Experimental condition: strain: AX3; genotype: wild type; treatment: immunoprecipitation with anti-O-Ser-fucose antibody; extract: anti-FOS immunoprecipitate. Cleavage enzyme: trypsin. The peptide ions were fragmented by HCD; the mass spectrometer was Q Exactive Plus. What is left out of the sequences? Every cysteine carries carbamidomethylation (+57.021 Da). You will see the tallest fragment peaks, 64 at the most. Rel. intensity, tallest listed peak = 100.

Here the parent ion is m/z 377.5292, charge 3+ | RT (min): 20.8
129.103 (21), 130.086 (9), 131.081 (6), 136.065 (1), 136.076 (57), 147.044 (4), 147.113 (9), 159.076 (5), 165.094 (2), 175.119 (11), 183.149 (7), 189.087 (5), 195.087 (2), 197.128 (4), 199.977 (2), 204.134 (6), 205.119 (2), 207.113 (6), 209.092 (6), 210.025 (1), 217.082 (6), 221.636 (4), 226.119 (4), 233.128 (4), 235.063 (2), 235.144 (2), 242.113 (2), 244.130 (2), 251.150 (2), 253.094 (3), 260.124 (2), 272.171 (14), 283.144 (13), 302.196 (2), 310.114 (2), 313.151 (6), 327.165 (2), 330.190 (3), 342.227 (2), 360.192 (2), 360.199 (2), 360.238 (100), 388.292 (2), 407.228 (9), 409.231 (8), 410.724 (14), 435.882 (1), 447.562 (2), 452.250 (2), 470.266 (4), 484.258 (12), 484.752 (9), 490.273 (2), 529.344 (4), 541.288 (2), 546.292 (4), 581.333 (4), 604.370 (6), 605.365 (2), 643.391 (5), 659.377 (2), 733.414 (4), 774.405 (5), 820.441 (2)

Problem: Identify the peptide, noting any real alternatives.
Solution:
  YFSETDKIK - confident

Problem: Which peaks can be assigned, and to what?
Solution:
129.10,y1-H2O
130.09,y1-NH3
136.08,imm. Y
147.11,y1
283.14,a2
388.29,y3
410.72,y7²⁺
484.26,y8²⁺
604.37,y5
733.41,y6
820.44,y7

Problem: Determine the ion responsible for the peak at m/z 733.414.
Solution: The m/z 733.414 peak is y6, meaning the last 6 residues (ETDKIK), charge 1+.

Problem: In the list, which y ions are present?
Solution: y1, y3, y5, y6, y7 and y8.

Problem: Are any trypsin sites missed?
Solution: The chain stayed uncut after K7, which makes 1.